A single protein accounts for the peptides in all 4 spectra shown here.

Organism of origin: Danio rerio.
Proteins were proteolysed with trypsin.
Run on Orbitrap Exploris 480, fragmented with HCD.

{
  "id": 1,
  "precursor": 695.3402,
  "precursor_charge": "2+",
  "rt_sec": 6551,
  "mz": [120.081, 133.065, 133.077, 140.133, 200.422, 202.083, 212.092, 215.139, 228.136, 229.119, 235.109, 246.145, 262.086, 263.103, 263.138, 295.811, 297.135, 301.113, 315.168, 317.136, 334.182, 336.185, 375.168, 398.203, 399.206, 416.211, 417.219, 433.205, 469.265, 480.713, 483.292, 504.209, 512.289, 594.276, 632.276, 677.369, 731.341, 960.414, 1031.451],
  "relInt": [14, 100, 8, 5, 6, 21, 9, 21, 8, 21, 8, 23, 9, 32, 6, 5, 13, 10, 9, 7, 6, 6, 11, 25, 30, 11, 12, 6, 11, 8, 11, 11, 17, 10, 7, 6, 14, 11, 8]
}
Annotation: {"y(2)-H2O": 228.14, "y(2)-NH3": 229.12, "y(2)": 246.15, "b(2)": 262.09, "internal NDA": 301.11, "b(3)": 375.17, "b(4)": 504.21, "b(5)": 632.28, "b(6)": 731.34, "b(8)": 960.41, "b(9)": 1031.45}
Candidate: M[+15.9949]NLEQVNDAINL
How sure: 99%
Also possible: none

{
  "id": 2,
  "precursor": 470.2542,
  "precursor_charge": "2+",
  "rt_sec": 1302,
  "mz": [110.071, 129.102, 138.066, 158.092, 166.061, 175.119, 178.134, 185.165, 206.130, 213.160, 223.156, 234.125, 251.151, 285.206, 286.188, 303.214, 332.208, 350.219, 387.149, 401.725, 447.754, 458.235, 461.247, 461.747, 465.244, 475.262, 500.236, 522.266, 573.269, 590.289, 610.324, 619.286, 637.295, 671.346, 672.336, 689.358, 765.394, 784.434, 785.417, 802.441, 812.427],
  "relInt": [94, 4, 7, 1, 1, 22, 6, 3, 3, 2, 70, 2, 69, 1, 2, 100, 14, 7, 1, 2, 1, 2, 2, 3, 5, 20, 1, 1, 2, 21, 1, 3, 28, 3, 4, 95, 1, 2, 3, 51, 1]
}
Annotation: {"Imm-H": 110.07, "y(1)-NH3": 158.09, "y(1)": 175.12, "internal LV-CO": 185.17, "internal LV": 213.16, "a(2)": 223.16, "b(2)": 251.15, "y(2)-H2O": 285.21, "y(2)-NH3": 286.19, "y(2)": 303.21, "b(3)-H2O": 332.21, "b(3)": 350.22, "internal VDGD": 387.15, "y(7)++": 401.73, "y(4)-NH3": 458.24, "precursor-H2O++": 461.25, "b(4)": 465.24, "y(4)": 475.26, "b(5)": 522.27, "y(5)-NH3": 573.27, "y(5)": 590.29, "b(6)-H2O": 619.29, "b(6)": 637.30, "y(6)-H2O": 671.35, "y(6)-NH3": 672.34, "y(6)": 689.36, "b(7)": 765.39, "y(7)-H2O": 784.43, "y(7)-NH3": 785.42, "y(7)": 802.44}
Candidate: HLVDGDKR
How sure: 99%
Also possible: none

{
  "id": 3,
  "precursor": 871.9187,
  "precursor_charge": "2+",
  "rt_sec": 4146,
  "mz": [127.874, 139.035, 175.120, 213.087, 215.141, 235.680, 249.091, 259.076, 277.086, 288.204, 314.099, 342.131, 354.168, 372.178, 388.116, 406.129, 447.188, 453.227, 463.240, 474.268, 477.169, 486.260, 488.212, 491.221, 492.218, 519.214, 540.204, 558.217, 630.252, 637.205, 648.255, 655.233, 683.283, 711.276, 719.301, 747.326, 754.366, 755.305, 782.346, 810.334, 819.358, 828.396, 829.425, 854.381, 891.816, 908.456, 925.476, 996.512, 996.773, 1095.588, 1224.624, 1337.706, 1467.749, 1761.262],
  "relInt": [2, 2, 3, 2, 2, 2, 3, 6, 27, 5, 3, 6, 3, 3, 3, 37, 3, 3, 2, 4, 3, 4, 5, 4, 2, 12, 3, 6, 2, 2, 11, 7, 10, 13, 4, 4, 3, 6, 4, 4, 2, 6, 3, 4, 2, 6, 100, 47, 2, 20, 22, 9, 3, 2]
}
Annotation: {"y(1)": 175.12, "b(2)-CH4SO": 213.09, "a(2)": 249.09, "b(2)-H2O": 259.08, "b(2)": 277.09, "y(2)": 288.20, "b(3)-CH4SO": 342.13, "internal EEI-H2O": 354.17, "internal EEI": 372.18, "b(3)-H2O": 388.12, "b(3)": 406.13, "y(8)++": 463.24, "y(4)": 474.27, "a(4)": 491.22, "b(4)": 519.21, "b(5)-H2O": 630.25, "b(5)": 648.26, "b(6)": 747.33, "b(7)-CH4SO": 754.37, "y(8)-NH3": 908.46, "y(8)": 925.48, "y(9)": 996.51, "y(10)": 1095.59, "y(11)": 1224.62, "y(12)": 1337.71}
Candidate: M[+15.9949]EEIEVAPPQEGEIR
How sure: 99%
Also possible: none

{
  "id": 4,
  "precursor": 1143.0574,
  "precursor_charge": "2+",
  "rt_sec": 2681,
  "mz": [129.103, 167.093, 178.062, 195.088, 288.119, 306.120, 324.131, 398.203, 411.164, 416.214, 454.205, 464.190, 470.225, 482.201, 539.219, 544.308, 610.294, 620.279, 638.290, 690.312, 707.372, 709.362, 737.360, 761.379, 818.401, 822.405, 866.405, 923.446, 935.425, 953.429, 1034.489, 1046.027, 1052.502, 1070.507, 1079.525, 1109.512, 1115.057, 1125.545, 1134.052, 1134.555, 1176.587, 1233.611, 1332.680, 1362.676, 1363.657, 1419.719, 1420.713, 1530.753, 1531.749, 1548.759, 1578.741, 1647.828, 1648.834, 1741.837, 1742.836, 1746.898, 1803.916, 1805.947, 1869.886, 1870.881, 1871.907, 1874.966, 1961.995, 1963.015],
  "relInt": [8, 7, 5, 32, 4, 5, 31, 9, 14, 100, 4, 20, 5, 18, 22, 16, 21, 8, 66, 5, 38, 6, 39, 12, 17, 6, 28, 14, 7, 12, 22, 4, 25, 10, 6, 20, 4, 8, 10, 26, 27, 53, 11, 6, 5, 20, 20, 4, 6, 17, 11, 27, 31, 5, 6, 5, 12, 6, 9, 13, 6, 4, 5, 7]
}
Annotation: {"y(1)-H2O": 129.10, "a(2)": 167.09, "b(2)": 195.09, "internal ESA": 288.12, "b(3)-H2O": 306.12, "b(3)": 324.13, "y(4)-H2O": 398.20, "b(4)": 411.16, "y(4)": 416.21, "a(5)": 454.21, "b(5)-H2O": 464.19, "internal PGVTD": 470.23, "b(5)": 482.20, "b(6)": 539.22, "y(5)": 544.31, "a(7)": 610.29, "b(7)-H2O": 620.28, "b(7)": 638.29, "y(6)": 707.37, "a(8)": 709.36, "b(8)": 737.36, "y(7)": 822.41, "b(9)": 866.41, "y(8)": 923.45, "b(10)-H2O": 935.43, "b(10)": 953.43, "b(11)-H2O": 1034.49, "y(21)++": 1046.03, "b(11)": 1052.50, "y(10)": 1079.53, "b(12)": 1109.51, "precursor-H2O++": 1134.05, "precursor-NH3++": 1134.56, "y(11)": 1176.59, "y(12)": 1233.61, "y(13)": 1332.68, "b(15)": 1362.68, "y(14)": 1419.72, "y(14) isotope": 1420.71, "y(15)-H2O": 1530.75, "y(15)-NH3": 1531.75, "y(15)": 1548.76, "b(17)": 1578.74, "y(16)": 1647.83, "y(16) isotope": 1648.83, "y(17)": 1746.90, "y(18)": 1803.92, "b(19)": 1869.89, "b(19) isotope": 1870.88, "y(19)": 1874.97, "y(20)": 1962.00, "y(20) isotope": 1963.02}
Candidate: GHESAGVVESVGPGVTDYKPGDK
How sure: 99%
Also possible: none

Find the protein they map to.
Alcohol dehydrogenase 8a (adh8a, Q6P0S5).

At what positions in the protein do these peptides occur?
MEEIEVAPPQEGEIR (24-38), HLVDGDKR (53-60), GHESAGVVESVGPGVTDYKPGDK (67-89), MNLEQVNDAINL (351-362).

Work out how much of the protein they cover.
Coverage by residue: 58 of 377 (15%).